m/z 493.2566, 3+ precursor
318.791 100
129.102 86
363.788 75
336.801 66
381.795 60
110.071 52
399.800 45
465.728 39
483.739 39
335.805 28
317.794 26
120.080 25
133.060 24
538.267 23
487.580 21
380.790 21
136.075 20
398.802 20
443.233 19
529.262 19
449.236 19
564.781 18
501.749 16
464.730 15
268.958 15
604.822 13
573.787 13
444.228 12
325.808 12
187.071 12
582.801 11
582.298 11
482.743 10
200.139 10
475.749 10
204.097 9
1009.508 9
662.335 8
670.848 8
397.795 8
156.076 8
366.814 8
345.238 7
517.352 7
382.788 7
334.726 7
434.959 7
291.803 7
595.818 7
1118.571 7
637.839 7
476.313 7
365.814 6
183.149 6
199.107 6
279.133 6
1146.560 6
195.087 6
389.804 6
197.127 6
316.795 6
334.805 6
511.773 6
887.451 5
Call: HGIRFFETSAKAN (confidence 0.99)
Mods: none
Elemental formula: C66H100N20O19
Monoisotopic mass: 1476.7474 Da
Precursor error: +0.4 ppm
Observed mass: 1476.748 Da
Peak assignments:
318.791 100 (n/a)
129.102 86 (n/a)
363.788 75 (n/a)
336.801 66 (n/a)
381.795 60 (n/a)
110.071 52 (Imm-H)
399.800 45 (n/a)
465.728 39 (n/a)
483.739 39 (n/a)
335.805 28 (n/a)
317.794 26 (n/a)
120.080 25 (Imm-F)
133.060 24 (y1)
538.267 23 (b9 2+)
487.580 21 (precursor-NH3 3+)
380.790 21 (n/a)
136.075 20 (n/a)
398.802 20 (n/a)
443.233 19 (n/a)
529.262 19 (b9-H2O 2+)
449.236 19 (n/a)
564.781 18 (b10-H2O 2+)
501.749 16 (n/a)
464.730 15 (n/a)
268.958 15 (n/a)
604.822 13 (n/a)
573.787 13 (b10 2+)
444.228 12 (b7 2+)
325.808 12 (n/a)
187.071 12 (y2-NH3)
582.801 11 (n/a)
582.298 11 (n/a)
482.743 10 (n/a)
200.139 10 (n/a)
475.749 10 (n/a)
204.097 9 (y2)
1009.508 9 (n/a)
662.335 8 (y12-NH3 2+)
670.848 8 (y12 2+)
397.795 8 (n/a)
156.076 8 (n/a)
366.814 8 (n/a)
345.238 7 (n/a)
517.352 7 (n/a)
382.788 7 (n/a)
334.726 7 (n/a)
434.959 7 (n/a)
291.803 7 (n/a)
595.818 7 (n/a)
1118.571 7 (a10)
637.839 7 (b11 2+)
476.313 7 (n/a)
365.814 6 (n/a)
183.149 6 (n/a)
199.107 6 (n/a)
279.133 6 (n/a)
1146.560 6 (b10)
195.087 6 (b2)
389.804 6 (n/a)
197.127 6 (n/a)
316.795 6 (n/a)
334.805 6 (n/a)
511.773 6 (n/a)
887.451 5 (b7)

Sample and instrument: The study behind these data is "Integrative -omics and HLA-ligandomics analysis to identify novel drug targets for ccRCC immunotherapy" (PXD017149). The specimen is from Homo sapiens. HLA class I (W6/32) and class II (Tü39, L243) peptide complexes immunoaffinity purified from tissue; peptides analysed by reversed-phase nanoLC-MS/MS on LTQ Orbitrap, five technical replicates per sample; Proteome Discoverer search, unspecific cleavage, 5% FDR. Digestion: none; peptides measured without protease treatment. Data were collected with HCD fragmentation on LTQ Orbitrap.